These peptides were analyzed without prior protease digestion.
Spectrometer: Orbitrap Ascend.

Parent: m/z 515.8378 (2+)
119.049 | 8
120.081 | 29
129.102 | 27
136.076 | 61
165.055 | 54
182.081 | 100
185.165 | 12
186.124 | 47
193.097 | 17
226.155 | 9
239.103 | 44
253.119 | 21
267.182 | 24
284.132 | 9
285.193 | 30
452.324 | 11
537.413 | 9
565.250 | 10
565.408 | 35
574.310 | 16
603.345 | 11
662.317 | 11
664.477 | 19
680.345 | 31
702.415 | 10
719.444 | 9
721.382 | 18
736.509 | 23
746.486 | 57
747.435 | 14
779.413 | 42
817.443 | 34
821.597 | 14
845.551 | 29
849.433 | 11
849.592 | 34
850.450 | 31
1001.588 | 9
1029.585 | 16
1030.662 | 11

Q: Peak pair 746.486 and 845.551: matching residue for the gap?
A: That is a gap of 99.065, so it matches valine (V) (residue mass 99.068).

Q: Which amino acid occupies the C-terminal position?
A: Y, that is, tyrosine.

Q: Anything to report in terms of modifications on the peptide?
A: No modification to report.

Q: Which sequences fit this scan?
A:
1. GKVPKLLIY	99%

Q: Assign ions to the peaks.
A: imm. Y 136.076, y1 182.081, b2 186.124, internal PK 226.155, b3-H2O 267.182, b3 285.193, internal PKLL 452.324, internal PKLLI 565.408, b7 736.509, y6 746.486, a8 821.597, y7 845.551, b8 849.592, precursor 1030.662

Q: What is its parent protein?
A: Immunoglobulin kappa variable 1-27 (IGKV1-27, A0A075B6S5), residues 63 to 71; the same sequence is also encoded elsewhere (other genes: 1).

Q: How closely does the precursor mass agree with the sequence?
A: We calculate m/z 515.8366, so the error is +2.3 ppm.